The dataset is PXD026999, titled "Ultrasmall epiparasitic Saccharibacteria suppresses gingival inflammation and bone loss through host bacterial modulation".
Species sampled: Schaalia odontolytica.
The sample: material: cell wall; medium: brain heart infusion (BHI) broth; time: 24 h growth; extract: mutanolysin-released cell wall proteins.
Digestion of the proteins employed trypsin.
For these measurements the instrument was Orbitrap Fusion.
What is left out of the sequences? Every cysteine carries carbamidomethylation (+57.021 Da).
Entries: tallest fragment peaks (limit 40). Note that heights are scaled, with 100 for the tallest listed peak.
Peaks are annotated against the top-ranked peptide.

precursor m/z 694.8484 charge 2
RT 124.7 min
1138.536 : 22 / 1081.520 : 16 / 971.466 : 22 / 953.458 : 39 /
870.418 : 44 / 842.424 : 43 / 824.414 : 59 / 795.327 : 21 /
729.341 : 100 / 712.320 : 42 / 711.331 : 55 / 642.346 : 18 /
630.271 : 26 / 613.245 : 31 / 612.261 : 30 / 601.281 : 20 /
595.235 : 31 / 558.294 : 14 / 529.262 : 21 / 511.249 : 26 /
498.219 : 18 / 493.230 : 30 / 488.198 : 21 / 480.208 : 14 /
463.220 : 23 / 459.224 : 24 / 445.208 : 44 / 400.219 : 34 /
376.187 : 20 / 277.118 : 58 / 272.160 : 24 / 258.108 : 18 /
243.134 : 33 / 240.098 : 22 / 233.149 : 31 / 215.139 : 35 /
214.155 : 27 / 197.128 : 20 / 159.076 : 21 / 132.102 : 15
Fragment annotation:
* 132.102 = y1 +L
* 233.149 = y2 +T
* 630.271 = b6
* 729.341 = b7 +V
* 842.424 = b8 +I
* 971.466 = b9 +E
* 215.139 = y2-H2O
* 272.160 = y3-H2O
* 400.219 = y4-H2O
* 529.262 = y5-H2O
* 642.346 = y6-H2O
* 498.219 = b5-NH3
* 612.261 = b6-H2O
* 613.245 = b6-NH3
* 711.331 = b7-H2O
* 712.320 = b7-NH3
* 824.414 = b8-H2O
* 953.458 = b9-H2O
* 1081.520 = b10-H2O
* 1138.536 = b11-H2O
* 214.155 = a2
* 159.076 = internal-GT
* 240.098 = internal-EQ-H2O
* 243.134 = internal-IE
* 258.108 = internal-EQ
Call: QIDGTDVIEQGTL
Reliability: confident, 99%
Other possibilities: none found
Mods: none
Formula: C58H97N15O24
Theoretical neutral mass: 1387.6831 Da
Precursor error: -0.6 ppm
Measured neutral mass: 1387.682 Da
Order taken from the database: Q1-D6, Q10-G11